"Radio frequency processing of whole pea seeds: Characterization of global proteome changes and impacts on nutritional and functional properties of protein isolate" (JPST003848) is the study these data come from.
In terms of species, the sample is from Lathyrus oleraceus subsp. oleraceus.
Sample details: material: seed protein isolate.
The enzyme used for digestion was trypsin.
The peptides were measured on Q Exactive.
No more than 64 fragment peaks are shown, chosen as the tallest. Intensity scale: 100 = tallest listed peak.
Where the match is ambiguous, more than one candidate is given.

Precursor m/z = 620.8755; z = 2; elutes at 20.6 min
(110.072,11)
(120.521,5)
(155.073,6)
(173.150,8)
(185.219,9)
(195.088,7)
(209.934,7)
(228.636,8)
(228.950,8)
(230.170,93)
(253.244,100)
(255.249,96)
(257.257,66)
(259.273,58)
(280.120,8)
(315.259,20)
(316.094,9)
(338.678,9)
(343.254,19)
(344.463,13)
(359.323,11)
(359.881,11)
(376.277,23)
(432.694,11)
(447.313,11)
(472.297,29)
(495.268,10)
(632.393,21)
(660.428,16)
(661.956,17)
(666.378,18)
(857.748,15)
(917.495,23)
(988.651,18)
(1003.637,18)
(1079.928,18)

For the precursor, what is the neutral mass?
Multiplying (m/z − 1.00728) by 2 gives a neutral mass of 1239.736 Da.

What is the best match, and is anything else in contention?
[TMT6plex]-IEHGGAAK[TMT6plex] (99%)

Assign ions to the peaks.
immonium H (110.072) | whole tag (230.170) | a1 (315.259) | b1 (343.254) | y1 (376.277) | y2 (447.313) | b2 (472.297) | y5 (632.393) | b4 (666.378)